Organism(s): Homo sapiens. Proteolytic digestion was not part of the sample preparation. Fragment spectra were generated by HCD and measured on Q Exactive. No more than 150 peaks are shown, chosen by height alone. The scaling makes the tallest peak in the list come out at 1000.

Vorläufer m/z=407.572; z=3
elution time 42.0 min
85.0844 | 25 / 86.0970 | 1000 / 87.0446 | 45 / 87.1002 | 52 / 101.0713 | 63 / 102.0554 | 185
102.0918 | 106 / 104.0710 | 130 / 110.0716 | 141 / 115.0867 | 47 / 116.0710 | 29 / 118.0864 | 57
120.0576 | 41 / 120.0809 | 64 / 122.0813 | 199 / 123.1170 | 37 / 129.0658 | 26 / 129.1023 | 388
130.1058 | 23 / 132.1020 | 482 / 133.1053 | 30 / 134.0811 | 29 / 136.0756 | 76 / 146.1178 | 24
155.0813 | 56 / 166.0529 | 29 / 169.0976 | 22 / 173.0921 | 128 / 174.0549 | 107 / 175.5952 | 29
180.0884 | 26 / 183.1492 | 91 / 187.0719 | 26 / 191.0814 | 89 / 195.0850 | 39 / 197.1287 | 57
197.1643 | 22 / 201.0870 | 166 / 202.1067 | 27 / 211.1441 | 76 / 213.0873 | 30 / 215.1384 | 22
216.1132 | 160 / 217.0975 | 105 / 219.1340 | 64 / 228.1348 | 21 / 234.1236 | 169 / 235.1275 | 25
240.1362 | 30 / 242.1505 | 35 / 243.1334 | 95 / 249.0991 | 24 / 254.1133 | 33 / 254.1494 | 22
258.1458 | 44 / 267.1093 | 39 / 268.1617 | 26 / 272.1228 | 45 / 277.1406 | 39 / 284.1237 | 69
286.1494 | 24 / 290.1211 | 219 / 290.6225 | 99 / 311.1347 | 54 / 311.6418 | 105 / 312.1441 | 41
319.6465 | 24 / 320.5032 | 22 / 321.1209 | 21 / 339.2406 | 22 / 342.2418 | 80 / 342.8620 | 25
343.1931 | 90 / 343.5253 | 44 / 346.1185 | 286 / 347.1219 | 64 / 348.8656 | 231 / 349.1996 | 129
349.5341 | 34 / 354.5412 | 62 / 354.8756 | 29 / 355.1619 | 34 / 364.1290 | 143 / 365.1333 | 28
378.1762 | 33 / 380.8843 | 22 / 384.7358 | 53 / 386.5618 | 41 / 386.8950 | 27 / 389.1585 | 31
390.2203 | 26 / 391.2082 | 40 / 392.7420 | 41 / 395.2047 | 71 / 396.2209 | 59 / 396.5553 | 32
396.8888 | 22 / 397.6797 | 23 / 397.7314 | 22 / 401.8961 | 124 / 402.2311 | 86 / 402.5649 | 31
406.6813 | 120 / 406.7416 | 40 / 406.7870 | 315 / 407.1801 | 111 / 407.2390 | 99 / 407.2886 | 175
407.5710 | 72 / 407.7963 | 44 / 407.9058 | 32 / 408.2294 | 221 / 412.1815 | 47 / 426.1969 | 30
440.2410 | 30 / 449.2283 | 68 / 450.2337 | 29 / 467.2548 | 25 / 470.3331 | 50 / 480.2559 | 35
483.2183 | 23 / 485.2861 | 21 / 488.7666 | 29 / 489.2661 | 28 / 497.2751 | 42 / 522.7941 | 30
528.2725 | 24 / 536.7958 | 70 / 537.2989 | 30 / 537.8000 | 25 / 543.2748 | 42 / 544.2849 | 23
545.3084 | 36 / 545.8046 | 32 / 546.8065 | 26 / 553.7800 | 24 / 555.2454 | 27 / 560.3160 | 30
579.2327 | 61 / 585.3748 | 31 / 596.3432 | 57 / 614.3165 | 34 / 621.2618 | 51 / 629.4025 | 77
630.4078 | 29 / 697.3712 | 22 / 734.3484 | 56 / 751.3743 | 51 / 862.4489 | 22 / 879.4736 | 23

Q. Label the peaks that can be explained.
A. 86.10 is imm(L/I) | 87.10 is imm(L/I) iso1 | 102.06 is imm(E) | 110.07 is imm(H) | 132.10 is y1 | 133.11 is y1 iso1 | 240.14 is b2-H2O | 254.11 is b4-NH3^2+ | 258.15 is b2 | 311.13 is b5-NH3^2+ | 319.65 is b5^2+ | 339.24 is internal LKP | 342.24 is y3 | 378.18 is b3-NH3 | 395.20 is b3 | 401.90 is precursor-NH3^3+ | 402.23 is precursor-NH3^3+ iso1 | 402.56 is precursor-NH3^3+ iso2 | 407.57 is precursor^3+ | 407.91 is precursor^3+ iso1 | 440.24 is b7^2+ | 470.33 is y4 | 480.26 is b8-NH3^2+ | 488.77 is b8^2+ | 489.27 is b8^2+ iso1 | 536.80 is b9-NH3^2+ | 537.30 is b9-NH3^2+ iso1 | 537.80 is b9-NH3^2+ iso2 | 545.31 is b9^2+ | 621.26 is b5-NH3 | 734.35 is b6-NH3 | 751.37 is b6 | 862.45 is b7-NH3 | 879.47 is b7

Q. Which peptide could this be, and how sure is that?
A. KEHENLKPLL (99%)

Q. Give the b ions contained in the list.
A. b2, b3, b5, b6, b7, b8 and b9.

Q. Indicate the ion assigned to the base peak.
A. At m/z 86.0970 the ion is imm(L/I), which denotes the immonium ion of leucine or isoleucine.

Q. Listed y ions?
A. y1, y3 and y4.

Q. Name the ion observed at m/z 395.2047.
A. Ion: b3. m/z: 395.2047. Corresponds to the first 3 residues (KEH), charge 1+.